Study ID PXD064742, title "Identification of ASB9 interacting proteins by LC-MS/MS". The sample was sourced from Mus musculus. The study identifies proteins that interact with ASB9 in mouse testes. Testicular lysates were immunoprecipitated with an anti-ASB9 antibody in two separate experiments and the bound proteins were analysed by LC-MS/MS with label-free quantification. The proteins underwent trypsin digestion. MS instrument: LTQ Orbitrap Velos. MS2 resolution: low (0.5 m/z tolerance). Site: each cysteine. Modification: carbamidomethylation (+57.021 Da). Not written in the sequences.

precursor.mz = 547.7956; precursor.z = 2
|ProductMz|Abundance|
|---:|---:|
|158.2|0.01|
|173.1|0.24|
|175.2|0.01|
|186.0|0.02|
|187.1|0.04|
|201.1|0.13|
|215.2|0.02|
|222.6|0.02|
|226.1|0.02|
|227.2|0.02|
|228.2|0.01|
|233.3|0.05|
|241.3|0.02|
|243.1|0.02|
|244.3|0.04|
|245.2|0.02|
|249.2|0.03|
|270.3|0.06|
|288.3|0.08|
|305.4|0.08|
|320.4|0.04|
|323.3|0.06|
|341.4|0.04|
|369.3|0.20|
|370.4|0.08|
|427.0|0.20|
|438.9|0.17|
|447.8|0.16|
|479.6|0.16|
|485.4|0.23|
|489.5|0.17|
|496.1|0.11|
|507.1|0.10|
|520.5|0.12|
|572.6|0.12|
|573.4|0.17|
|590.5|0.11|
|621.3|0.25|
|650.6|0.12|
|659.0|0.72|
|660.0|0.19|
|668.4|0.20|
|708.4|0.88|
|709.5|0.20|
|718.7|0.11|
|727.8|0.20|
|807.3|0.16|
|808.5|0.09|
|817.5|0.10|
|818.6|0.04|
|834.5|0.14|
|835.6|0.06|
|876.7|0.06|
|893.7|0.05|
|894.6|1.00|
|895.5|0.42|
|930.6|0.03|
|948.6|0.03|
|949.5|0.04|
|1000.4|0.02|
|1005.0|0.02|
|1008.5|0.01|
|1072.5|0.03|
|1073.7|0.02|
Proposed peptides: {"SISVSNNFVK": "99%"}
Calculated mass: 1093.5768 Da
Explained intensity: 48%
Species: Mus musculus
Neutral mass: 1093.577 Da
Order not shown by the fragments: S1-I2, N6-V9
Peak assignments:
* 173.1 = a(2)
* 201.1 = b(2)
* 270.3 = b(3)-18
* 369.3 = b(4)-18
* 438.9 = y(8)-18^2+
* 447.8 = y(8)^2+
* 621.3 = y(5)
* 708.4 = y(6)
* 709.5 = y(6) iso1
* 807.3 = y(7)
* 808.5 = y(7) iso1
* 894.6 = y(8)
* 895.5 = y(8) iso1
* 930.6 = b(9)-18
* 948.6 = b(9)